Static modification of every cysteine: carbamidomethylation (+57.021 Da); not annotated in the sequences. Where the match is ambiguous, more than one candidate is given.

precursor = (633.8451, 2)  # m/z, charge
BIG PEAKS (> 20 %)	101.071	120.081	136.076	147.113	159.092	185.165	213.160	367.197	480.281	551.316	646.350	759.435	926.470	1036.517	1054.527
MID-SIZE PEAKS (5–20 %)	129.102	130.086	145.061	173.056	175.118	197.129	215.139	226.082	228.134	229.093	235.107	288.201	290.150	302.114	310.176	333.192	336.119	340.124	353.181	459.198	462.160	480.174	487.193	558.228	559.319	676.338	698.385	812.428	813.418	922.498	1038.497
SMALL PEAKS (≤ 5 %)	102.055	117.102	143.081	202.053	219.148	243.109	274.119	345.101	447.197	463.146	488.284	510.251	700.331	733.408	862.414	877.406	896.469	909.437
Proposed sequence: LVQNNFALGYK (very high, 99%)
Share of listed intensity explained: 50%
Bond coverage: 9 of 10
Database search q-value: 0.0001
Ion assignments:
101.071	immonium Q
120.081	immonium F
129.102	y1-H2O
130.086	y1-NH3
136.076	immonium Y
147.113	y1
185.165	a2
213.160	b2
228.134	internal-VQ
229.093	internal-NN
243.109	internal-QN
310.176	y2
367.197	y3
447.197	internal-NNFA
480.281	y4
551.316	y5
698.385	y6
812.428	y7
909.437	y8-NH3
926.470	y8
1054.527	y9

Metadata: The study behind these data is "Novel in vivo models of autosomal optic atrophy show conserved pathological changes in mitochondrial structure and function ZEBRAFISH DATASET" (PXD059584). The sample under study is from Danio rerio. The peptides result from digestion with trypsin. The data come from Q Exactive. Fragment m/z values are singly charged equivalents where a charge could be assigned, and as recorded otherwise.